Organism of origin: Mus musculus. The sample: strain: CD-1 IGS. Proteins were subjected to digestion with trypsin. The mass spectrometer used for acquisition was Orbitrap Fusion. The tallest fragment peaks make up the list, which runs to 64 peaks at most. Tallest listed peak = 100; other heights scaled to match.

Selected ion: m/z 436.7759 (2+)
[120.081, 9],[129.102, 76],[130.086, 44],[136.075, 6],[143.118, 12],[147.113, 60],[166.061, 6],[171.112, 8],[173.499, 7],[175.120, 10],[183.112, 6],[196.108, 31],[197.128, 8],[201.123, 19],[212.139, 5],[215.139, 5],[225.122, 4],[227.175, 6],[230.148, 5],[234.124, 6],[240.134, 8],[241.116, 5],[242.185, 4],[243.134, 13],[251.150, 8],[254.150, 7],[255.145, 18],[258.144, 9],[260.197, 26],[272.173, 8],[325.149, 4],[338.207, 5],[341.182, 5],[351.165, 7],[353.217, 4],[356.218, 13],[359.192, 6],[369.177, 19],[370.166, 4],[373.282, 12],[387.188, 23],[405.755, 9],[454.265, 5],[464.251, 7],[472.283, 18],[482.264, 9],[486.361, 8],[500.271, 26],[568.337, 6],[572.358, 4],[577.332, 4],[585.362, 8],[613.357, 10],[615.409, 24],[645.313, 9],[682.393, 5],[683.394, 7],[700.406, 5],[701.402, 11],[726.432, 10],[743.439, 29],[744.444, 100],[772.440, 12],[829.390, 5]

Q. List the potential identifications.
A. KT[Formyl]ELLLK
How sure: fairly confident
Runners-up: -

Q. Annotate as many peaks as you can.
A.
| m/z | ion |
|---|---|
| 129.102 | y1-H2O |
| 130.086 | y1-NH3 |
| 147.113 | y1 |
| 215.139 | int EL-CO |
| 225.122 | int EL-H2O |
| 227.175 | int LL |
| 230.148 | a2 |
| 240.134 | b2-H2O |
| 241.116 | b2-NH3 |
| 242.185 | y2-H2O |
| 243.134 | int EL |
| 258.144 | b2 |
| 260.197 | y2 |
| 338.207 | int ELL-H2O |
| 356.218 | int ELL |
| 359.192 | a3 |
| 369.177 | b3-H2O |
| 370.166 | b3-NH3 |
| 373.282 | y3 |
| 387.188 | b3 |
| 482.264 | b4-H2O |
| 486.361 | y4 |
| 500.271 | b4 |
| 585.362 | a5 |
| 613.357 | b5 |
| 615.409 | y5 |
| 726.432 | b6 |
| 744.444 | y6 |

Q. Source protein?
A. Coiled-coil domain-containing protein 146 (Ccdc146, E9Q9F7), residues 388 to 394.

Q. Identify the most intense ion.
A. You are looking at y6 at m/z 744.444, which corresponds to the last 6 residues (TELLLK), charge 1+.

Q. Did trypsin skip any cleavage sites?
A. No cut occurred after K1, so the count is 1.

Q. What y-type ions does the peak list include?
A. y1, y2, y3, y4, y5 and y6.